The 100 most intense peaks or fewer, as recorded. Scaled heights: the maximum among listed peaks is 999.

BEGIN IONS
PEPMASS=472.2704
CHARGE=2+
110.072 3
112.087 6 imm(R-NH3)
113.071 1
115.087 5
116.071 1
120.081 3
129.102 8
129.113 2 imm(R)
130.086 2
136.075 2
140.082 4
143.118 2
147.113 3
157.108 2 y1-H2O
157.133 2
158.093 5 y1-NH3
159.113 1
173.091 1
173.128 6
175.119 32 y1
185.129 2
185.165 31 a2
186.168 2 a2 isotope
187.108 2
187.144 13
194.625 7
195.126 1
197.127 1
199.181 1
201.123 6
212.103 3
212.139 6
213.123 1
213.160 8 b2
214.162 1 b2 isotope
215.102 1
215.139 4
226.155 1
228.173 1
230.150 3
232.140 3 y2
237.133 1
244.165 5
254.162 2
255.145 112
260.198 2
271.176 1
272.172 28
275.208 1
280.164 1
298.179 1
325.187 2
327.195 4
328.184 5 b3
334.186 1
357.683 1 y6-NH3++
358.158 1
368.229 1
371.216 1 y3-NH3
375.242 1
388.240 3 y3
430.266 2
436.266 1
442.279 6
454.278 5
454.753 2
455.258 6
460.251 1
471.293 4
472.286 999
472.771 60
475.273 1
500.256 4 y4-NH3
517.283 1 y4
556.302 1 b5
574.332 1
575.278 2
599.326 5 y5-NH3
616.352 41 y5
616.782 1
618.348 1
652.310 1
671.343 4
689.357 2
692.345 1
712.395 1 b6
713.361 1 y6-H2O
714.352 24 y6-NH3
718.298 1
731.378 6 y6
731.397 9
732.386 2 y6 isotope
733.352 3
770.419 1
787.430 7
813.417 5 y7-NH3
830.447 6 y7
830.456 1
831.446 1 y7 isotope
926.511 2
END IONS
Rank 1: LVDVERGR [0.99]
Modified residues: none
Formula: C39H70N14O13
Share of listed intensity explained: 13%
Observed mass: 942.526 Da
Order not shown by the fragments: none

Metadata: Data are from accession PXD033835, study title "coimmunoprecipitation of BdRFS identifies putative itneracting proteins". The biological source of the sample is Brachypodium distachyon. Conditions of this sample: material: leaf; health: healthy; extract: co-immunoprecipitation eluate, in-gel trypsin digest. Proteins were proteolysed with trypsin. Source instrument: Q Exactive HF. Where isotope peaks gave a fragment's charge, it was converted to its singly charged m/z.